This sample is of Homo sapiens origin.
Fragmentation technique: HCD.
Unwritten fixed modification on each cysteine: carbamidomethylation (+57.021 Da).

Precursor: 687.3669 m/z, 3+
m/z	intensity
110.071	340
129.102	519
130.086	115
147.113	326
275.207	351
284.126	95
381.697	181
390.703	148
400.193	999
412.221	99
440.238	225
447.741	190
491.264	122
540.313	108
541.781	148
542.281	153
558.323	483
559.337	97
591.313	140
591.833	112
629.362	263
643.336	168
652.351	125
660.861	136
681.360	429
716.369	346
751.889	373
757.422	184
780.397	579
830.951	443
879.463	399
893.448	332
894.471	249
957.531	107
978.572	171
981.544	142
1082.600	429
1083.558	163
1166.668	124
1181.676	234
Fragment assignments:
147.11 y1+ +K
275.21 y2+ +K
558.32 y5+ +PGE
629.36 y6+ +A
757.42 y7+ +Q
894.47 y8+ +H
447.74 y8++
491.26 y9++ +S
541.78 y10++ +T
591.31 y11++ +V
830.95 y16++
400.19 b3+ +RQD
780.40 b7+
390.70 b7++
879.46 b8+ +V
440.24 b8++
716.37 b13++
751.89 b14++ +A
893.45 b17++ +PGE
129.10 y1-H2O+
130.09 y1-NH3+
540.31 y5-H2O+
381.70 b7-H2O++
643.34 b12-H2O++
681.36 prec-H2O+++
412.22 PGEK internal
110.07 imm. H
542.28 y10++ 13C
Call: RQDPPSVVVTSHQAPGEKK
Estimated confidence: 0.99
Mass error: -1.1 ppm; Bond coverage: 11 of 18; Neutral mass: 2059.079 Da